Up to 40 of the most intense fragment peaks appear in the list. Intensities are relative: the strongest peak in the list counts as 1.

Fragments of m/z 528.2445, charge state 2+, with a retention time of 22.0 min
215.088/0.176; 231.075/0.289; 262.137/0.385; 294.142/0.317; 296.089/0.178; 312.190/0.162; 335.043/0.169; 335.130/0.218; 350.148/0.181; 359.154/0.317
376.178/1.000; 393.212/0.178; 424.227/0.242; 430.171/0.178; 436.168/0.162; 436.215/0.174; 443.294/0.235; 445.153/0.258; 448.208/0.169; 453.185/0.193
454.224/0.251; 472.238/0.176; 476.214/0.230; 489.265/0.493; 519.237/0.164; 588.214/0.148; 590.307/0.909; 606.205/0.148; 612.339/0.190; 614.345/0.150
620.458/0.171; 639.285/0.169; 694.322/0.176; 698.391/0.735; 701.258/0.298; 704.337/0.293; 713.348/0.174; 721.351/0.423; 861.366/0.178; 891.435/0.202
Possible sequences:
1) NGYMTINDK (prob. 99%)
Elemental formula: C44H70N12O16S
Monoisotopic mass: 1054.4753 Da
Error: -0.9 ppm
Intensity explained: 38%
Backbone bonds with an ion: 5 of 8
Ion assignments:
ion	m/z
y2	262.137
b3	335.130
y3-NH3	359.154
y3	376.178
y4-NH3	472.238
y4	489.265
precursor-H2O^2+	519.237
y5	590.307
y6	721.351

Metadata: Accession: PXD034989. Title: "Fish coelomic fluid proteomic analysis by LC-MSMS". The peptides come from proteins digested with trypsin. Instrument | timsTOF Pro.